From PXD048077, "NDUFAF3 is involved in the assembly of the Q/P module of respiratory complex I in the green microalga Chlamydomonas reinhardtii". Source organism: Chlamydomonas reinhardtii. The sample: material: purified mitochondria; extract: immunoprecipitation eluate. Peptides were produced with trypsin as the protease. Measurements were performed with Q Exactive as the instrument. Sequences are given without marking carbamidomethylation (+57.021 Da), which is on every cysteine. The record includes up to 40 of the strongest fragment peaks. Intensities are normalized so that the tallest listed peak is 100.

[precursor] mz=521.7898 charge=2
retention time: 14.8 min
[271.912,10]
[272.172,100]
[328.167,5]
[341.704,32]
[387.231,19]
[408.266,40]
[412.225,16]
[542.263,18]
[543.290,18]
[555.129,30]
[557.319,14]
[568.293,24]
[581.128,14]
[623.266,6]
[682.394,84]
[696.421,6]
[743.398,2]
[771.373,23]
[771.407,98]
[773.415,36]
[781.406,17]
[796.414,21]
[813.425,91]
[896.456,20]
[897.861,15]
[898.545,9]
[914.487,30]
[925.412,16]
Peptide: KTMPVVDPR
Conf.: 0.98
Theoretical neutral mass: 1041.5641 Da
Precursor error: +0.9 ppm
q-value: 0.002
Protein match: Aldehyde dehydrogenase domain-containing protein (CHLRE_12g500150v5, A0A2K3D399)
Organism: Chlamydomonas reinhardtii
Explained peaks: {"272.172": "y2", "682.394": "y6", "341.704": "y6 2+", "813.425": "y7", "914.487": "y8", "557.319": "b5", "771.407": "b7", "796.414": "y7-NH3", "896.456": "y8-H2O"}